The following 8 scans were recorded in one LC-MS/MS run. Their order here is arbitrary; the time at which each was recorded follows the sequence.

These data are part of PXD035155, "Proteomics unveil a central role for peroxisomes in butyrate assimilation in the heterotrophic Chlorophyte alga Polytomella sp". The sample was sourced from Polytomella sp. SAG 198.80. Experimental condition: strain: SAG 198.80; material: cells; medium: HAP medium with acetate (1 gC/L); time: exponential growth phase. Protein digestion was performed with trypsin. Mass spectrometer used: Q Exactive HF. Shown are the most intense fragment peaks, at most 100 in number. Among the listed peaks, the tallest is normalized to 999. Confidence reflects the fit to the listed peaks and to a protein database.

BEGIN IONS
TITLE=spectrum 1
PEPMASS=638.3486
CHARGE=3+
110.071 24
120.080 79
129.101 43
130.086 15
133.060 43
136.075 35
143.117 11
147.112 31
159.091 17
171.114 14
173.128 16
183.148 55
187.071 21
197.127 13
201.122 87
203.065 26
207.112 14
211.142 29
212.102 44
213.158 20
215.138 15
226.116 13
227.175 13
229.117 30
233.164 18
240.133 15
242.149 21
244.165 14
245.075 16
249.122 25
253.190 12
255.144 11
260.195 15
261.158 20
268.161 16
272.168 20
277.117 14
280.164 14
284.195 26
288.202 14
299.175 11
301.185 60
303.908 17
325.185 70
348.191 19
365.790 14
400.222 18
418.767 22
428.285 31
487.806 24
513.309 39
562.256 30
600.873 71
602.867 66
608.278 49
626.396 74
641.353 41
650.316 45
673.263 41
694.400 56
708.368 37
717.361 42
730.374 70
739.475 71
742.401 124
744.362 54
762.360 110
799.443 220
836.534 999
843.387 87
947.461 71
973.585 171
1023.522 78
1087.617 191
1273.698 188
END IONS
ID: SDLPNLWNHPILLQPR 99%
Fragment annotation:
ion	m/z
y7	836.534
y13 2+	799.443
y9	1087.617
y10	1273.698
y8	973.585
y12-NH3 2+	742.401
internal PNLWNH	762.360
internal DL-CO	201.122
y5	626.396
y6	739.475
internal LPN	325.185
internal LP-CO	183.148
internal PN	212.102
y4	513.309
internal DL	229.117
internal LP	211.142
b2	203.065
H immonium	110.071
y7 2+	418.767
internal LQ	242.149
y2	272.168
y3	400.222
W immonium	159.091
internal IL	227.175
internal QP	226.116
y2-NH3	255.144
RT (min): 45.9

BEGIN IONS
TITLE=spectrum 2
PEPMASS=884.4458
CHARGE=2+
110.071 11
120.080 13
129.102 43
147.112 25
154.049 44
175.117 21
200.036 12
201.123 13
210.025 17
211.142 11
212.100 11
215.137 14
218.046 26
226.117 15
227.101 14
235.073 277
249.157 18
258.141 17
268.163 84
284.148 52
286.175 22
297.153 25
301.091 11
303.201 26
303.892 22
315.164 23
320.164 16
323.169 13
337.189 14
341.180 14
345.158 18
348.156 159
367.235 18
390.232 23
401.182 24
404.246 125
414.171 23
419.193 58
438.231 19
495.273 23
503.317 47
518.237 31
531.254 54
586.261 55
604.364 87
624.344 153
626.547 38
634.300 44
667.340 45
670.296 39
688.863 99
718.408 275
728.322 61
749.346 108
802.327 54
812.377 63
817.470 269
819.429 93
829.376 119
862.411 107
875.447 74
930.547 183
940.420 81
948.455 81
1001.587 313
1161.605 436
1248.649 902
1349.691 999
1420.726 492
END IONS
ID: SM(ox)IATSC(cam)ALVNTVTGVK 99%
Fragment annotation:
ion	m/z
y13	1349.691
y12	1248.649
y14	1420.726
y11	1161.605
y10	1001.587
b2	235.073
y7	718.408
y8	817.470
y9	930.547
b3	348.156
y4	404.246
y6	604.364
prec-H2O 2+	875.447
b4	419.193
y5	503.317
y1-H2O	129.102
y3	303.201
y1	147.112
internal VNT-H2O	297.153
b4-H2O	401.182
internal VNT	315.164
y3-NH3	286.175
internal C(cam)AL	345.158
internal VTG	258.141
a3	320.164
internal TV	201.123
RT (min): 32.4

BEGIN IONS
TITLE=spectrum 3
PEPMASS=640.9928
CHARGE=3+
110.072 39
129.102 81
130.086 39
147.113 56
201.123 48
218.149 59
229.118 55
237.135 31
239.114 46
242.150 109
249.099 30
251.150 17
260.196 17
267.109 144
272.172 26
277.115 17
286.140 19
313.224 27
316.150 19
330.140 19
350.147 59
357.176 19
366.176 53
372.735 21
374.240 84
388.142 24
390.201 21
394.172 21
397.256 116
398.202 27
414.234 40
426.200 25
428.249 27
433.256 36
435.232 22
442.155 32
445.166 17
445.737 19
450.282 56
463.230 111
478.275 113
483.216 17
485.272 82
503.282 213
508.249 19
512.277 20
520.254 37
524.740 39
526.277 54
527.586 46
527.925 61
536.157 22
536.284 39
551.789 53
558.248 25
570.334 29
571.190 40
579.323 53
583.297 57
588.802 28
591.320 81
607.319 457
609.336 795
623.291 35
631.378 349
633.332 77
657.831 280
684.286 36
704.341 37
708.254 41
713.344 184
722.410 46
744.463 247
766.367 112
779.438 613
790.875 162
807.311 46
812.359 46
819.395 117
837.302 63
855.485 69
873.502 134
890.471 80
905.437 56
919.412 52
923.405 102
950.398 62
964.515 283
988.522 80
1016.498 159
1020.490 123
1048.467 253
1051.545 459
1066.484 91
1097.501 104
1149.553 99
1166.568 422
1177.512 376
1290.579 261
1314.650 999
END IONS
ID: AGLVHEPDNDELKEGVAK 99%
Fragment annotation:
ion	m/z
y12	1314.650
b6	607.319
b11	1177.512
y6	631.378
y12 2+	657.831
b12	1290.579
b10	1048.467
y7	744.463
y5	503.282
y13-H2O 2+	713.344
y14 2+	790.875
internal HE	267.109
y8	873.502
b8	819.395
b5	478.275
internal VHEP	463.230
b3	242.150
y4	374.240
y5-H2O	485.272
y1-H2O	129.102
y9	988.522
y8-H2O	855.485
y2	218.149
y1	147.113
a5	450.282
internal VHE	366.176
a6	579.323
y10 2+	551.789
y2-NH3	201.123
internal HE-CO	239.114
internal KEGV	414.234
H immonium	110.072
b10 2+	524.740
y1-NH3	130.086
internal PDNDEL	684.286
internal PDND	442.155
internal VH	237.135
internal HE-H2O	249.099
y8-H2O 2+	428.249
y7 2+	372.735
internal EGVA	357.176
internal EGV	286.140
RT (min): 13.0

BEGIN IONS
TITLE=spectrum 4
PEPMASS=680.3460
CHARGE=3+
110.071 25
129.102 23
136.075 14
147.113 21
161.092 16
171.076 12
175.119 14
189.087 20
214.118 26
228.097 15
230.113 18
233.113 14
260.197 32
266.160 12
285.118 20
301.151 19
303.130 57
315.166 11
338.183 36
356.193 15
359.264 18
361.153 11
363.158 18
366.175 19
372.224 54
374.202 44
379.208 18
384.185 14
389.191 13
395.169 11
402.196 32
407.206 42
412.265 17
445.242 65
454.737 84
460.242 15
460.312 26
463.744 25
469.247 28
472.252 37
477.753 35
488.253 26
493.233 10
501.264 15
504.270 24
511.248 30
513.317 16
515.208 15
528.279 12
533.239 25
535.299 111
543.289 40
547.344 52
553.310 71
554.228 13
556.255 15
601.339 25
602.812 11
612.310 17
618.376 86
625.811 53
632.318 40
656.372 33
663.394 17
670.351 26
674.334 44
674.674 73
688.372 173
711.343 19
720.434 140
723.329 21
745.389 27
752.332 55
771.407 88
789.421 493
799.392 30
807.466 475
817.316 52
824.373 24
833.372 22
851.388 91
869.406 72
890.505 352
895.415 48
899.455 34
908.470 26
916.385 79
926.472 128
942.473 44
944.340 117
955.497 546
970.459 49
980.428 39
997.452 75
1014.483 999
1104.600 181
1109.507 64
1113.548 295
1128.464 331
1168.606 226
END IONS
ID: TRVDALNEDVHTSIANQR 99%
Fragment annotation:
ion	m/z
b9	1014.483
y7	789.421
b10	1113.548
y6	688.372
y8	926.472
y7-H2O	771.407
y8-H2O 2+	454.737
b9-NH3	997.452
prec-NH3 3+	674.674
b11 2+	625.811
prec-H2O 3+	674.334
b5	543.289
b4	472.252
internal VHT	338.183
b8	899.455
b6	656.372
y4	488.253
y8-H2O	908.470
y8 2+	463.744
y5	601.339
H immonium	110.071
y9-H2O 2+	504.270
b13-NH3 2+	711.343
y1	175.119
RT (min): 14.4

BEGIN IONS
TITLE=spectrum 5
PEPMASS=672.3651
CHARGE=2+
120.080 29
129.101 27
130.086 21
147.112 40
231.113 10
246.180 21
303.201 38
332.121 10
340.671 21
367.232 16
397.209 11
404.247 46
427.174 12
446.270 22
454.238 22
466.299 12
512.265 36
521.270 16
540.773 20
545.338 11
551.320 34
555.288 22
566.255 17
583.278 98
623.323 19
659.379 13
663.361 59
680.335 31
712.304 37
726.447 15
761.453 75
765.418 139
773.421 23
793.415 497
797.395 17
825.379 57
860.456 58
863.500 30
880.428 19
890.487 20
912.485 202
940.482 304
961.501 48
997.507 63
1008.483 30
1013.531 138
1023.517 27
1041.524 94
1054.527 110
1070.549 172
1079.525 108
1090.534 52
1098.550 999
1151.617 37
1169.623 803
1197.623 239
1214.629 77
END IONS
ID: (pyro)-QSVREPLFTGVK 99%
Fragment annotation:
ion	m/z
b10	1098.550
a11	1169.623
b7	793.415
b8	940.482
b11	1197.623
a8	912.485
a10	1070.549
a7	765.418
a9	1013.531
b5	583.278
b9	1041.524
y7	761.453
prec-H2O 2+	663.361
y4	404.247
y1	147.112
y3	303.201
b9-H2O 2+	512.265
y5	551.320
b6	680.335
F immonium	120.080
b9-H2O	1023.517
y1-H2O	129.101
b4	454.238
a5	555.288
y1-NH3	130.086
b6 2+	340.671
y2	246.180
b10-H2O 2+	540.773
y8	890.487
b5-NH3	566.255
b9 2+	521.270
b7 2+	397.209
Probably co-isolated: MSHAVEGLVETSNNVASLR (3+, m/z 672.00): b4 427.174, y4 446.270, y5 545.338, y6 659.379, b7 712.304, y7 773.421, y8 860.456, y9 961.501, y10 1090.534
RT (min): 28.2

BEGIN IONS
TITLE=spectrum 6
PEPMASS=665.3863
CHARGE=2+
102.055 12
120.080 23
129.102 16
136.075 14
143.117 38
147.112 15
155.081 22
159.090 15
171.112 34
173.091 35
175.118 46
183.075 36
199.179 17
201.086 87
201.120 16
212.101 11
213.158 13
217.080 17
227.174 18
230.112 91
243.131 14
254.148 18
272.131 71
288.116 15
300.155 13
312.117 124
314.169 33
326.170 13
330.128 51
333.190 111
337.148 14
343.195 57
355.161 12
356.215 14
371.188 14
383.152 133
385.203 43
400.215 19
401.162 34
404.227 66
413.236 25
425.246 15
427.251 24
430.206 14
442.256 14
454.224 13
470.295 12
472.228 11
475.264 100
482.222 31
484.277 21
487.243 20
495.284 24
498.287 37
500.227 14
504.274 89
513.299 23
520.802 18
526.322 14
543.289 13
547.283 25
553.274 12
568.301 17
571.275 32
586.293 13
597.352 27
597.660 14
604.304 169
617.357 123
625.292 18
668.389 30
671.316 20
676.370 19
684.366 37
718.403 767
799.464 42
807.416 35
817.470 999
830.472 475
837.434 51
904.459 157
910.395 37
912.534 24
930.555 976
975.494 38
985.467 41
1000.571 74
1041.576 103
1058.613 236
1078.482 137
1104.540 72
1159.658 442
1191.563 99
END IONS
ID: AVTQLVTLTLDR 99%
Fragment annotation:
ion	m/z
y7	817.470
y8	930.555
y6	718.403
y10	1159.658
y9	1058.613
y5	617.357
y9-NH3	1041.576
internal TQ	230.112
y4	504.274
y2-H2O	272.131
internal TQL	343.195
y1	175.118
y7-H2O	799.464
a2	143.117
b2	171.112
b5-H2O	495.284
b5	513.299
y4-NH3	487.243
b4	400.215
b3-H2O	254.148
y9-H2O 2+	520.802
internal VT	201.120
internal LV	213.158
internal TQ-H2O	212.101
Probably co-isolated: EAEAVLIEAAWK (2+, m/z 665.35): y1 147.112, b2 201.086, b3 330.128, y2 333.190, b4 401.162, y3 404.227, y4 475.264, y5 604.304, y7 830.472, y9 1000.571
RT (min): 39.6

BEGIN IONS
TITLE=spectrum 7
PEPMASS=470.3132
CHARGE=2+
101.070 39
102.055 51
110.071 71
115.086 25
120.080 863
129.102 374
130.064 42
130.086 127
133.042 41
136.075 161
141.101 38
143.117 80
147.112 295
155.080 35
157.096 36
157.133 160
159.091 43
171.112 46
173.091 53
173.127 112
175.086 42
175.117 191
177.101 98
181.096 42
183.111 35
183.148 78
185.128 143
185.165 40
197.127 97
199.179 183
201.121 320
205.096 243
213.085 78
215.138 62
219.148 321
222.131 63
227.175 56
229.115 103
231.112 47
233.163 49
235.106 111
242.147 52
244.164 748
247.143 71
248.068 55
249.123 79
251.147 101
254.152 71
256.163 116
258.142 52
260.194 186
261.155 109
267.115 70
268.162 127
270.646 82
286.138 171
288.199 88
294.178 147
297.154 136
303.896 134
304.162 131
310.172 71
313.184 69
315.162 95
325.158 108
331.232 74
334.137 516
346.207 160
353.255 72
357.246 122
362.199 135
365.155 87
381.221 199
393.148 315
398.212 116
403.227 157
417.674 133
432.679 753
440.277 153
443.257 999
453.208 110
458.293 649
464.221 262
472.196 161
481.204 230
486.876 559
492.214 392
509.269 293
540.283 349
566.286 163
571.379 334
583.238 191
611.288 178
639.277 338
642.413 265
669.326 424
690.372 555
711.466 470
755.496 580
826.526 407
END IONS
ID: IALALPTLK 99%
Fragment annotation:
ion	m/z
y4	458.293
y7	755.496
y8	826.526
y1-H2O	129.102
y5	571.379
y1	147.112
y6	642.413
y2	260.194
a2	157.133
b2	185.128
y1-NH3	130.086
RT (min): 39.9

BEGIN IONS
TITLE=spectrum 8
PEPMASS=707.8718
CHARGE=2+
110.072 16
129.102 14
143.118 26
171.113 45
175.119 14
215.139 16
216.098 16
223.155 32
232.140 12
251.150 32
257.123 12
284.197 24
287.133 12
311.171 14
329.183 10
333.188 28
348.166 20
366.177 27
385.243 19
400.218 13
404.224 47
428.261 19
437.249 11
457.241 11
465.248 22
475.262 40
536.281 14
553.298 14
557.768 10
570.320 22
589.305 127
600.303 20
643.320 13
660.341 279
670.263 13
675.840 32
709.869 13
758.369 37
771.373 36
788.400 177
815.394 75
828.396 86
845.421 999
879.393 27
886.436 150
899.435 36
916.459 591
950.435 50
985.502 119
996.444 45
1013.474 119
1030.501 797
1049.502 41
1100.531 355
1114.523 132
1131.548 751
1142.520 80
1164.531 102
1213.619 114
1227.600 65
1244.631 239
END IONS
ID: AVLTNAGQANAATGR 99%
Fragment annotation:
ion	m/z
y9	845.421
y11	1030.501
y12	1131.548
y10	916.459
y7	660.341
y13	1244.631
y8	788.400
y12-NH3	1114.523
y6	589.305
y11-NH3	1013.474
y9-NH3	828.396
y13-NH3	1227.600
y4	404.224
b2	171.113
y5	475.262
y10-NH3	899.435
y8-NH3	771.373
y3	333.188
a2	143.118
b3	284.197
b6	570.320
b4	385.243
internal LT	215.139
internal TN	216.098
internal LTN-H2O	311.171
y1	175.119
b6-NH3	553.298
internal LTNA	400.218
y7-NH3	643.320
y2	232.140
internal TNA	287.133
internal AGQ	257.123
internal LTN	329.183
y12-NH3 2+	557.768
RT (min): 11.5